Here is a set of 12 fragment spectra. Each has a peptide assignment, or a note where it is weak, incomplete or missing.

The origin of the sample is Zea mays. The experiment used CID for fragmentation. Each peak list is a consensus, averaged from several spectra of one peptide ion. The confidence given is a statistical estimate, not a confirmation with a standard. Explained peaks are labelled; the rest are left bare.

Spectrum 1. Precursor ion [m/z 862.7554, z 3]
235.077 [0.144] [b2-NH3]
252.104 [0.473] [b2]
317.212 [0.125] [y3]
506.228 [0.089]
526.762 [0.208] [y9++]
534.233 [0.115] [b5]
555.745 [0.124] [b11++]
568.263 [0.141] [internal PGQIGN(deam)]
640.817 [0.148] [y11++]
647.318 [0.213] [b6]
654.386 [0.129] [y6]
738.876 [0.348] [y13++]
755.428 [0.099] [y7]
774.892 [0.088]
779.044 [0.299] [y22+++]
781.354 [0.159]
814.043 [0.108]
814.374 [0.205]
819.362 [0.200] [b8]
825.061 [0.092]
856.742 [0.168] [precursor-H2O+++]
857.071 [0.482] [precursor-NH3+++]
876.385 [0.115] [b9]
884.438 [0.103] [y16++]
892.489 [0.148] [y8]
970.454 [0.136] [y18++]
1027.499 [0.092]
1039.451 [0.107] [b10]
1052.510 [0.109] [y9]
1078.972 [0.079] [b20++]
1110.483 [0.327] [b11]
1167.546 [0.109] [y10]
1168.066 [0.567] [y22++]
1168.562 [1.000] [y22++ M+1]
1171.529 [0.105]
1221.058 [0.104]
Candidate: NHPGQIGN(deam)GYAPVLDC(cam)HTSHIAVK, 99%
Formula: C112H172N34O35S

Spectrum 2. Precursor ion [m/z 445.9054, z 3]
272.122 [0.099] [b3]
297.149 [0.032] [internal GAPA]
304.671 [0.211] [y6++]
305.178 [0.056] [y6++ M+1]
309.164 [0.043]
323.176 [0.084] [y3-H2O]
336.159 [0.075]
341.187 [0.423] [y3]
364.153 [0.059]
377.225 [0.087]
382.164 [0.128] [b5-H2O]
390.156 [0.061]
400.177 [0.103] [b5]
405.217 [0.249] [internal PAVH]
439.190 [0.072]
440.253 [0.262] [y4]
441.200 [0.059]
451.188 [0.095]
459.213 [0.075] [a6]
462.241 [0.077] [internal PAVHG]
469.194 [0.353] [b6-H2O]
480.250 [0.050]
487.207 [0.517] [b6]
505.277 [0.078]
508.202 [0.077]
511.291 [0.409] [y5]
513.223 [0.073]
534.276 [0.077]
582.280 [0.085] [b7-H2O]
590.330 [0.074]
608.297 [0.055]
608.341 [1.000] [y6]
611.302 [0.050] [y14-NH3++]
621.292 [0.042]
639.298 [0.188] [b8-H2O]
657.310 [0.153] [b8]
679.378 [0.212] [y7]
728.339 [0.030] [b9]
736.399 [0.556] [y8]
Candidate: PSSAGSIGAPAVHGK, 99%
Formula: C57H94N18O19

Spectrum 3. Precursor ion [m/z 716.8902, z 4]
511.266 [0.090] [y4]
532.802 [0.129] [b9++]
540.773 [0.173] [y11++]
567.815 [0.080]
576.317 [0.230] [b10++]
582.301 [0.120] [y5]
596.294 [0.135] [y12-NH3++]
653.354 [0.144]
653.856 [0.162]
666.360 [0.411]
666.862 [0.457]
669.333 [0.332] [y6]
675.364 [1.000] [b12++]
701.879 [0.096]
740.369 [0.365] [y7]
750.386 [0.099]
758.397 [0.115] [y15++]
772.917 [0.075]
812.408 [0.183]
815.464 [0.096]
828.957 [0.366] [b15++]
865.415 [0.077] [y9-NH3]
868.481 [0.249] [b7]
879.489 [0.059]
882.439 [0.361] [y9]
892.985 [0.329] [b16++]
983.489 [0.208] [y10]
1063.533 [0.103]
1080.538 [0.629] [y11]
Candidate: LLNHRPHPVSPTPPLQPTAAASAQHAR, 90%
Formula: C126H202N42O35

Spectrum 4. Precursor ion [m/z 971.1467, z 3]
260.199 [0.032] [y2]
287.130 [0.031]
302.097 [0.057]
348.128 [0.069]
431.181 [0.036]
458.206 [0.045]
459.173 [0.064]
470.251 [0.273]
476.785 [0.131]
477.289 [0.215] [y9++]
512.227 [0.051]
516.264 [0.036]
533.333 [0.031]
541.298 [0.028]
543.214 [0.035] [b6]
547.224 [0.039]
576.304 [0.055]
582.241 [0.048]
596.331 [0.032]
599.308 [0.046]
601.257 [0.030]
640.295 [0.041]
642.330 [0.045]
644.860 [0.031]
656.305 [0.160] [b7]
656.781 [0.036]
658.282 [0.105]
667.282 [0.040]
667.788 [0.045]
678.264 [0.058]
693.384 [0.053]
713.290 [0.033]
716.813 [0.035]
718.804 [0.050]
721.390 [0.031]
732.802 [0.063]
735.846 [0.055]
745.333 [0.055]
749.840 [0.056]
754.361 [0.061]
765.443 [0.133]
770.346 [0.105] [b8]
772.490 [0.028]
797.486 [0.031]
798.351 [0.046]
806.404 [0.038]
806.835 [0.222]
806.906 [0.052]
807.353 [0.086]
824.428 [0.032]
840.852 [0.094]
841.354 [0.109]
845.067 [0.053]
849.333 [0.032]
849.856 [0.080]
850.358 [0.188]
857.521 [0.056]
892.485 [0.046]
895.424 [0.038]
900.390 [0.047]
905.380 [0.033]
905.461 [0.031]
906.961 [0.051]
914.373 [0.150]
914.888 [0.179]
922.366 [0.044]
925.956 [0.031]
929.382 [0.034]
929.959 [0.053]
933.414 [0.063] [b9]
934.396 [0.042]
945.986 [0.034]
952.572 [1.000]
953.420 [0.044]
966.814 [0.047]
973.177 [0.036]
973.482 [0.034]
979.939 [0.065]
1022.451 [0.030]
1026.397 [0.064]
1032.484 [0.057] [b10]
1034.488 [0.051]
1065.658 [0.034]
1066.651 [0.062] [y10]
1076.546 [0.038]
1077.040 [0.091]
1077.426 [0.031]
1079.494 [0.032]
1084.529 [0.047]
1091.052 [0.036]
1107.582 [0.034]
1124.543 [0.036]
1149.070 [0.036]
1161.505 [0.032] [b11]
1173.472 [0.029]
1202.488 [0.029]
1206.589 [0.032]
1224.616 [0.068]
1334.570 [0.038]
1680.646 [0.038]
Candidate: PADGAMINYVEGDMFSFIPPAQ(deam)TVVLK, 50% or PADGAMIN(deam)YVEGDMFSFIPPAQTVVLK, 40%

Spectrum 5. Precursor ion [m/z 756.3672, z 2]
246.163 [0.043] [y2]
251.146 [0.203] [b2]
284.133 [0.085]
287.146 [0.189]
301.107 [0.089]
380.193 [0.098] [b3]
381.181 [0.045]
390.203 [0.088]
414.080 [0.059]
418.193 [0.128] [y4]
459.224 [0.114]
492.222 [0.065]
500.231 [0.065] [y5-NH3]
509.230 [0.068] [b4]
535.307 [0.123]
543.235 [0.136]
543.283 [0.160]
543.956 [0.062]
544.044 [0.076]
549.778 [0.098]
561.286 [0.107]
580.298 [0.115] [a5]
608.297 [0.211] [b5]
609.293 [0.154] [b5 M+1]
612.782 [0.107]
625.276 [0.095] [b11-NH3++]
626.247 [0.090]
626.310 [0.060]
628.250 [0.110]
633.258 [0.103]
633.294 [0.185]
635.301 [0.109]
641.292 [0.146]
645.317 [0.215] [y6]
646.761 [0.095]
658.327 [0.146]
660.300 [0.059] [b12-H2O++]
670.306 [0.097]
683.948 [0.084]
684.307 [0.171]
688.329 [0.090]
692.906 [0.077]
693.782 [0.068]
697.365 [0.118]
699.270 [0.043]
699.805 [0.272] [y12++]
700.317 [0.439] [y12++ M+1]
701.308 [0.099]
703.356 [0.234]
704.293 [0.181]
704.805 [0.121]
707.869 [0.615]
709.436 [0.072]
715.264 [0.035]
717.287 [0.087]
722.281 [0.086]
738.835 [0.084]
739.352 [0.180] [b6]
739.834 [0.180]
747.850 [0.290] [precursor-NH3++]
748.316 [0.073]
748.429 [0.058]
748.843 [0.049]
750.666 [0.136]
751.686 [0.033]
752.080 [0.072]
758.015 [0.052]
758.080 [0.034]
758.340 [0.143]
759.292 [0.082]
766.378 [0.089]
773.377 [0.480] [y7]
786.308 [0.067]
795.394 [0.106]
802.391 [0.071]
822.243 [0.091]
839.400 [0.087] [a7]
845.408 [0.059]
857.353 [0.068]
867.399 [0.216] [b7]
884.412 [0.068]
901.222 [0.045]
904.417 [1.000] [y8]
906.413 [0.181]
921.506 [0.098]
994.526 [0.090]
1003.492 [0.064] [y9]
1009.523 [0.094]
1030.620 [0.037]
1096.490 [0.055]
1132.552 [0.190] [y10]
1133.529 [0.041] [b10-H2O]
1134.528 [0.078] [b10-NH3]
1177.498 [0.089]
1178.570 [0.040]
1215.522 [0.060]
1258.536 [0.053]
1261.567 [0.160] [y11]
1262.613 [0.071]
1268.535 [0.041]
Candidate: LHEEVMQQVGDAR, 99%
Formula: C62H102N20O22S

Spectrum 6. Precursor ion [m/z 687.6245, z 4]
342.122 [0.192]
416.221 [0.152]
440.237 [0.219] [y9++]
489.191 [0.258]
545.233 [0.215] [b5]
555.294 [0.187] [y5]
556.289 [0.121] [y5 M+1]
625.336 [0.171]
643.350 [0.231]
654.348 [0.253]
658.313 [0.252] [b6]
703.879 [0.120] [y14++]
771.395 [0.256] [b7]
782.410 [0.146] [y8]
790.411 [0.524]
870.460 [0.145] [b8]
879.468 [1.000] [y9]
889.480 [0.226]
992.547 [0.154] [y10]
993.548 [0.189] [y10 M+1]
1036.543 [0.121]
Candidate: LMANDILVVSGDLVTDVLPGAVAATHR, 90%
Formula: C120H203N33O38S

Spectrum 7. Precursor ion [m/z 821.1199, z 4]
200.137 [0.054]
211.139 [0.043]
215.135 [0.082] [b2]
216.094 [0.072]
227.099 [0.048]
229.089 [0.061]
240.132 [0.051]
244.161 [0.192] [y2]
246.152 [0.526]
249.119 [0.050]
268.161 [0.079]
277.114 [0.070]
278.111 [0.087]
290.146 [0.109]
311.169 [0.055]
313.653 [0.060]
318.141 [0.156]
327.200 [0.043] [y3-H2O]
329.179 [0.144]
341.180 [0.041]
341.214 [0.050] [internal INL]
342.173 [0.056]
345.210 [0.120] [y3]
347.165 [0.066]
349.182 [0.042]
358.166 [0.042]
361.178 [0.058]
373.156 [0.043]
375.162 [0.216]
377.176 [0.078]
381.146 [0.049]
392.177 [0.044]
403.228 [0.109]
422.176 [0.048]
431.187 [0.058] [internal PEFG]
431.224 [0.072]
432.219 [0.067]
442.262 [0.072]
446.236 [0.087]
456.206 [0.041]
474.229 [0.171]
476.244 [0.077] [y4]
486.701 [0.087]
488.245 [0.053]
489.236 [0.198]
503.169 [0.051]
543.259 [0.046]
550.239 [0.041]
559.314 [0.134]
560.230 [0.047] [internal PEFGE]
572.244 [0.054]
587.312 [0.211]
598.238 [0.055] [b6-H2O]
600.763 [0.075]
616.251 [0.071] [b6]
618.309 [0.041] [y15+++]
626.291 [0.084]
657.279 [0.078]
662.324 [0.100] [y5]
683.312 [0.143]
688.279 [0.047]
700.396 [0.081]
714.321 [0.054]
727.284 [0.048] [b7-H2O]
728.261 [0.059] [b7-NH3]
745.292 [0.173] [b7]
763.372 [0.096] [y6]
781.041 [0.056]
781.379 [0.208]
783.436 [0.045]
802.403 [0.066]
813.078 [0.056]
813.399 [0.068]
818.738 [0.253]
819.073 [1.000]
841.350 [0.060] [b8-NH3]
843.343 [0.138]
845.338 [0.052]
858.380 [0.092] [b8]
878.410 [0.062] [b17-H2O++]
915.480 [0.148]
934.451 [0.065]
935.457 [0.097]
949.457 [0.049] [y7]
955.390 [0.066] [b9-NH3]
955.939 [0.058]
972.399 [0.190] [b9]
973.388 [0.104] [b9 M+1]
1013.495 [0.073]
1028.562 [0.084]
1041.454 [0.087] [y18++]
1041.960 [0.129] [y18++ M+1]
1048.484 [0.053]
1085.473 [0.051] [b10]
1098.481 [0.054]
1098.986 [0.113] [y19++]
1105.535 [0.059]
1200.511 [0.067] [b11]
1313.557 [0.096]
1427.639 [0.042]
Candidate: LTGNDDEINLN(deam)GDGSEKPEFGEWTWMTPK, 90% or LTGNDDEIN(deam)LNGDGSEKPEFGEWTWMTPK, 10%
Formula: C143H209N35O52S

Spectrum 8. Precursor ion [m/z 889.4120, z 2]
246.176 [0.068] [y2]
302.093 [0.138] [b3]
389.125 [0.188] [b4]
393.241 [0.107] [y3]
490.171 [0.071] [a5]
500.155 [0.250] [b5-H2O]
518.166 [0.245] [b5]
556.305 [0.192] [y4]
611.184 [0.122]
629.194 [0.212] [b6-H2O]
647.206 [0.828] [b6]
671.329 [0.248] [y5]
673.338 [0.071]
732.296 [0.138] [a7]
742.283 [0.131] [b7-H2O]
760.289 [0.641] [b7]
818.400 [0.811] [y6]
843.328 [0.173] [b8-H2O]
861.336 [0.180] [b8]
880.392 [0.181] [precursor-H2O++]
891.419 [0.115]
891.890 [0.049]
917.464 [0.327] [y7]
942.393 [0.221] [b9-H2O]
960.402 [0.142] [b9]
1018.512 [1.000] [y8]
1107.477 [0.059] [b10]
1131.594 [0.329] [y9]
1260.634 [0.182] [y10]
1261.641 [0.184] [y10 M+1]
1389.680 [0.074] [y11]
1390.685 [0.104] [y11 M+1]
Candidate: N(deam)GESEEITVFDYFVK, 99%
Formula: C81H116N16O29

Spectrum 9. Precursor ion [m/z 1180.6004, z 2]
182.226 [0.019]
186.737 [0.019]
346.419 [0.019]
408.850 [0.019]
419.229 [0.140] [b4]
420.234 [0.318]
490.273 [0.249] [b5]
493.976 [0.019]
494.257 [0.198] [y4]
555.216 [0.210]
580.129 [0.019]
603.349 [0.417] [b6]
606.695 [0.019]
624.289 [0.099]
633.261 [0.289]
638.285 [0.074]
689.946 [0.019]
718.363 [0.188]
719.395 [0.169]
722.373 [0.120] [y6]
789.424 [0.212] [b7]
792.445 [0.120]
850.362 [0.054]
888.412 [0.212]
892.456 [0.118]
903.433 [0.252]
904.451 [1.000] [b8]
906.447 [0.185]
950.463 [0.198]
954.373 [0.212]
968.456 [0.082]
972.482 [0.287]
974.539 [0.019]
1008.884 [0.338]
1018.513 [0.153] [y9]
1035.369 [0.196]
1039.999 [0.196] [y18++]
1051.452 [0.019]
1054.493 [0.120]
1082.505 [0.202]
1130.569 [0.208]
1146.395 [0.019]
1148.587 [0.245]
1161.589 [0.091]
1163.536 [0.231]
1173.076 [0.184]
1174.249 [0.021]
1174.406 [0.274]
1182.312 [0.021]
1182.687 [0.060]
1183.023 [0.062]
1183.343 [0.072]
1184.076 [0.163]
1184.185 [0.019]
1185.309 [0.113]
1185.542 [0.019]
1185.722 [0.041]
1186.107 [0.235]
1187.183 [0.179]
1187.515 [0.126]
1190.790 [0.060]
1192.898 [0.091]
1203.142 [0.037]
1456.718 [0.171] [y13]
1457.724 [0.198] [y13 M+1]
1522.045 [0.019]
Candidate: PIAHAIWDPHFGQPAVEAFTR, 90%
Formula: C111H158N30O28

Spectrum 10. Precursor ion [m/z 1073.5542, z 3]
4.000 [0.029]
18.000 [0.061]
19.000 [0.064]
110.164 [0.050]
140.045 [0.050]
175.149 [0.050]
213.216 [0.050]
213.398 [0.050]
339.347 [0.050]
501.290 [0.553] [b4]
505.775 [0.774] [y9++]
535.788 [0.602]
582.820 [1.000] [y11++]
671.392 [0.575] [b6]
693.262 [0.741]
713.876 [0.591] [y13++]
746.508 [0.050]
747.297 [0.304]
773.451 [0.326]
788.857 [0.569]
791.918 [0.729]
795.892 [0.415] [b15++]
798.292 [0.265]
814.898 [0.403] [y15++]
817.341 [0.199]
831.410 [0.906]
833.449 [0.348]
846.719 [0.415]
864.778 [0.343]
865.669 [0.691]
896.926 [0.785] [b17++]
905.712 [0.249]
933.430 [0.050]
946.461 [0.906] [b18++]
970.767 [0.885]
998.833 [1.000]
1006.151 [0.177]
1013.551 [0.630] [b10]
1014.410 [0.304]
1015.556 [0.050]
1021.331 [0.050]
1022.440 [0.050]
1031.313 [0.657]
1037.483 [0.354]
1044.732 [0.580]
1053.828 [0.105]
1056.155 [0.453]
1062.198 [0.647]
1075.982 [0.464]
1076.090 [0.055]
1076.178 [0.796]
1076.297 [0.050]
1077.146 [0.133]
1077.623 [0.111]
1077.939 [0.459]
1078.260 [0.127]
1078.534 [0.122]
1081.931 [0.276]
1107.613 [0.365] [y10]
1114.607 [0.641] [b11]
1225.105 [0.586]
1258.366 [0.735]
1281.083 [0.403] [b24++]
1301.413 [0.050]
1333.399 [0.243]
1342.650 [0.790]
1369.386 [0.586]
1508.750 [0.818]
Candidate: LIHHAVDAGVTFLDTSDVYGPHTNEVLLGK, 90%
Formula: C145H224N38O45

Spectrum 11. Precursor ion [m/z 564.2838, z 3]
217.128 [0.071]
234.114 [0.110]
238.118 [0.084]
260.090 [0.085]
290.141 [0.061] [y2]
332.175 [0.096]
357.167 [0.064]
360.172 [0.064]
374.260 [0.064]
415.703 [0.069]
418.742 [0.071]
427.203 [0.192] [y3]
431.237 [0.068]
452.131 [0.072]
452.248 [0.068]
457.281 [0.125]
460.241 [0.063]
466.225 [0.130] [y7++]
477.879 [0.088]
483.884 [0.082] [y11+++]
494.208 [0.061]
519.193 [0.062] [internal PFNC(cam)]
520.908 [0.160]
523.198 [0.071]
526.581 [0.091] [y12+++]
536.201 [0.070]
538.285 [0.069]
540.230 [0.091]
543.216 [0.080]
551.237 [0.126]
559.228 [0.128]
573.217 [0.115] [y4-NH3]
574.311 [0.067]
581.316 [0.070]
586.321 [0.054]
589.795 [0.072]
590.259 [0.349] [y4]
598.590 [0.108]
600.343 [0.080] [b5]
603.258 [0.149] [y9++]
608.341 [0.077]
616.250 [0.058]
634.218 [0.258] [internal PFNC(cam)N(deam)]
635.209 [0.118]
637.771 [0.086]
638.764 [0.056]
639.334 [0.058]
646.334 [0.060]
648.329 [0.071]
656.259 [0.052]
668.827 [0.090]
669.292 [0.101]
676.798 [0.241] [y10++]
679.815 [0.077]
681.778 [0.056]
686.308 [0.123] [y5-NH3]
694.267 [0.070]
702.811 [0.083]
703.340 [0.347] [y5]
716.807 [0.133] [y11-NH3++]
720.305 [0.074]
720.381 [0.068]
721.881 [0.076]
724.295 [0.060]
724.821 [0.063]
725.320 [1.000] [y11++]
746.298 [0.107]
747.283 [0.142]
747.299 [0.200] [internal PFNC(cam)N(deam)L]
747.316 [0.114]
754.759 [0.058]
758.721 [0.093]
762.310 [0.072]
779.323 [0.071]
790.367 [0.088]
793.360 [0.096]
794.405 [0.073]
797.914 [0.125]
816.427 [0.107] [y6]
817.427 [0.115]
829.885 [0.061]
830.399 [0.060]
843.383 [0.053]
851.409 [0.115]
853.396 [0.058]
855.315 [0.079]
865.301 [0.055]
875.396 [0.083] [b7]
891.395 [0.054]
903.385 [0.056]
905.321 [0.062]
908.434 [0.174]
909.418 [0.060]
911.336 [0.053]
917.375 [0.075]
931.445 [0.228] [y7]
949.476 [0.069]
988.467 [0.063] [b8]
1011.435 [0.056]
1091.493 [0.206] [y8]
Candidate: LKPFNC(cam)N(deam)LLYHDR, 99%
Formula: C76H115N21O21S

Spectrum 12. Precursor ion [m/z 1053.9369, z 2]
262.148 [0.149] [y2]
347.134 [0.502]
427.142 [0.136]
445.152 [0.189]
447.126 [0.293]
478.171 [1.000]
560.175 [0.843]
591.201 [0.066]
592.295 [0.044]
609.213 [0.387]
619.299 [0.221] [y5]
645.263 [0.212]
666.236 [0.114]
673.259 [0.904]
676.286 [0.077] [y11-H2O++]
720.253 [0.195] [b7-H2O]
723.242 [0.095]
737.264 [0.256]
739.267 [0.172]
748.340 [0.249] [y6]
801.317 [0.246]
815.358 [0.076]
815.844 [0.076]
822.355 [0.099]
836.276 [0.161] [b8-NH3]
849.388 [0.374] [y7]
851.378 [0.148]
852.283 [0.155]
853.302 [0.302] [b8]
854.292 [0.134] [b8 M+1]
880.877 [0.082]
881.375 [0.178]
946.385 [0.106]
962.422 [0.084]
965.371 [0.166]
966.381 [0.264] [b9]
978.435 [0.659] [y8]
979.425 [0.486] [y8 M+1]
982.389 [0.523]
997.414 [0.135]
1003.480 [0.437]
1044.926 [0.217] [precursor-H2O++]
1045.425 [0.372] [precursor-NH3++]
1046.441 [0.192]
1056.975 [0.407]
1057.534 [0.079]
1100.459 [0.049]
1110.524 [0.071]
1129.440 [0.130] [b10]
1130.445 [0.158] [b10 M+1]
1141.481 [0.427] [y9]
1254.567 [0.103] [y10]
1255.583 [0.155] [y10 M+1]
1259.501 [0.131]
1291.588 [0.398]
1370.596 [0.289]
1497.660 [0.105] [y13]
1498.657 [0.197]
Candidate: N(deam)TMMMGADLYETEDEISR, 90%
Formula: C85H135N21O35S3